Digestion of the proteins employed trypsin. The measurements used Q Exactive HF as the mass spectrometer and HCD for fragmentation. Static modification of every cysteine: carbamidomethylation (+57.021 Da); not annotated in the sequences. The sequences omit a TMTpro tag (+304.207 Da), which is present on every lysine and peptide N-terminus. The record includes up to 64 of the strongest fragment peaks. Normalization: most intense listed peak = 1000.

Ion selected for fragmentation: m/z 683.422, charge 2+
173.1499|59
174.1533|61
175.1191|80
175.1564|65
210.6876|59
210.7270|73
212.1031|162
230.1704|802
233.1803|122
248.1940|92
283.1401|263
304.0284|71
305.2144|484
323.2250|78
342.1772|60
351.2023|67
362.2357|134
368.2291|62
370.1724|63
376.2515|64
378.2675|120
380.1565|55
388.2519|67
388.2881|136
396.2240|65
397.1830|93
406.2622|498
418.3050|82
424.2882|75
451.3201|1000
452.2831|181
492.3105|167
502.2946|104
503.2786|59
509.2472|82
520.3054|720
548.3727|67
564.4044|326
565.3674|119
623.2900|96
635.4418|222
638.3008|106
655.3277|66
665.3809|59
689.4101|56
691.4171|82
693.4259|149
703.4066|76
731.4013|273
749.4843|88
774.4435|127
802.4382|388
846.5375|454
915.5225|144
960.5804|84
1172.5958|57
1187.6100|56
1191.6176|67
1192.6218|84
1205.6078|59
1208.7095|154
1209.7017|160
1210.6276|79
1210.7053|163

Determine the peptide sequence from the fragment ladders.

Precursor (2+) at m/z 683.422: neutral mass 1364.829 Da.

y ladder from the C-terminus, baseline water + proton = 19.018:
y1 451.3201: +432.3023 = K(+304.21)
y2 564.4044: +113.0843 = L/I
y3 635.4418: +71.0374 = A
y4 749.4843: +114.0425 = N
y5 846.5375: +97.0532 = P
y6 960.5804: +114.0429 = N
MH+ - last y ion: 405.26 = T with the terminal +304.21

For the b series, read from the N-terminus and start from a proton (1.007):
b1 406.2622: +405.2549 = T with the terminal +304.21
b2 520.3054: +114.0432 = N
b4 731.4013: +211.0959 = a gap that fits N + P (order open)
b5 802.4382: +71.0369 = A
b6 915.5225: +113.0843 = L/I
From the final b ion to the whole peptide (MH+ minus water): 432.30 = K(+304.21)

Record: peptide TNPNAIK, matched; mass 1364.827 Da, calculated. These steps cannot tell L from I.

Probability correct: 99%
Annotated peaks: internal NP (212.1031), internal PNA (283.1401), intact tag (305.2144), a1 (378.2675), internal PNAI (396.2240), internal NPNA (397.1830), b1 (406.2622), y1 (451.3201), a2 (492.3105), b2-H2O (502.2946), b2-NH3 (503.2786), b2 (520.3054), y2 (564.4044), y3 (635.4418), a4 (703.4066), b4 (731.4013), y4 (749.4843), a5 (774.4435), b5 (802.4382), y5 (846.5375), b6 (915.5225), y6 (960.5804)